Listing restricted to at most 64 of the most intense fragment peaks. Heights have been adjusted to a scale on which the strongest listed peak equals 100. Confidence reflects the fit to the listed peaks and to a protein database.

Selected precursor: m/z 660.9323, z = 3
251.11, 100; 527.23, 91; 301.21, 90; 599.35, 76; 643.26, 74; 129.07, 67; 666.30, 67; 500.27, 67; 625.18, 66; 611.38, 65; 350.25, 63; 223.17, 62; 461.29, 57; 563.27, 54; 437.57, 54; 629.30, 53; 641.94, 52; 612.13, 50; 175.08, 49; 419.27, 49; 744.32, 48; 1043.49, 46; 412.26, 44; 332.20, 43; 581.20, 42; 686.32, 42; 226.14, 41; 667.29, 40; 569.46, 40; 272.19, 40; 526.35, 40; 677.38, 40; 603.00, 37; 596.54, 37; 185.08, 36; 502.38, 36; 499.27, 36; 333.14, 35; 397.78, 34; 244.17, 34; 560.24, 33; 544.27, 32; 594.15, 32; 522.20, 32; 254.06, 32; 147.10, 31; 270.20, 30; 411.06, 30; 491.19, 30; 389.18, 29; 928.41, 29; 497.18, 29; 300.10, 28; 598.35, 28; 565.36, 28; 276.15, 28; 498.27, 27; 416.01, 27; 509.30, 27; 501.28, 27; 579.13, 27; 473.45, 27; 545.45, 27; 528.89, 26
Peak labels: {"y_1-H2O": 129.07, "y_1": 147.10, "a_2": 223.17, "y_2-H2O": 226.14, "y_2": 244.17, "b_2": 251.11, "b_5²⁺": 276.15, "y_3": 301.21, "b_3-H2O": 332.20, "b_3": 350.25, "y_5": 500.27, "y_5+i": 501.28, "y_6": 629.30, "b_6": 666.30, "y_7": 744.32, "y_9-H3PO4": 928.41}
Match: HIVSNDSSDS[+79.9663]DDEAQGPK - 50%; alternatively HIVSNDS[+79.9663]SDSDDEAQGPK - 25%; alternatively HIVSNDSS[+79.9663]DSDDEAQGPK - 20%
These differ only in where the modification sits.
Protein match: Cytosolic phospholipase A2 (Pla2g4a, P47713)
Protein positions: 428-445
Organism: Mus musculus
Observed mass: 1979.775 Da

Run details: Organism of origin: Mus musculus. Analysis was carried out on Orbitrap Fusion Lumos. MS2 resolution: low (0.5 m/z tolerance).